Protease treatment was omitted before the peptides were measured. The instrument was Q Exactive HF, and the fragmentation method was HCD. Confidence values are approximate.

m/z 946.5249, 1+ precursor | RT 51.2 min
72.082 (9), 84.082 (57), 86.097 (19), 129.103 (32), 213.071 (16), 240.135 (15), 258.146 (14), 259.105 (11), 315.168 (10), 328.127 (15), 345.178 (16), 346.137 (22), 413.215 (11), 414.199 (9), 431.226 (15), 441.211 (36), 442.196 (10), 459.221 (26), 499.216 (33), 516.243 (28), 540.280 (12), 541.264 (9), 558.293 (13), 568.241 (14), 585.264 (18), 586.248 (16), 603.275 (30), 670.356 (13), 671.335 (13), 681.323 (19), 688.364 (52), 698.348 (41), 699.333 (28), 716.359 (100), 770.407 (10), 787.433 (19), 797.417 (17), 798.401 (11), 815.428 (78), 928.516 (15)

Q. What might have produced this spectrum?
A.
* KESGNSIVL	95%

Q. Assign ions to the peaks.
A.
V immonium 72.082
K-NH3 immonium 84.082
L/I immonium 86.097
b(2) 258.146
int. SGN 259.105
int. NSI 315.168
b(3) 345.178
int. SGNS 346.137
b(5)-NH3 499.216
b(5) 516.243
b(6)-H2O 585.264
b(6)-NH3 586.248
b(6) 603.275
a(7) 688.364
b(7)-H2O 698.348
b(7)-NH3 699.333
b(7) 716.359
a(8) 787.433
b(8)-H2O 797.417
b(8)-NH3 798.401
b(8) 815.428
precursor-H2O 928.516

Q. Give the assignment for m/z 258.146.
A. You are looking at b(2) at m/z 258.146, which corresponds to the first 2 residues (KE), charge 1+.

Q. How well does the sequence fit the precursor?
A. The theoretical value, m/z 946.5204, yields a relative error of +4.8 ppm.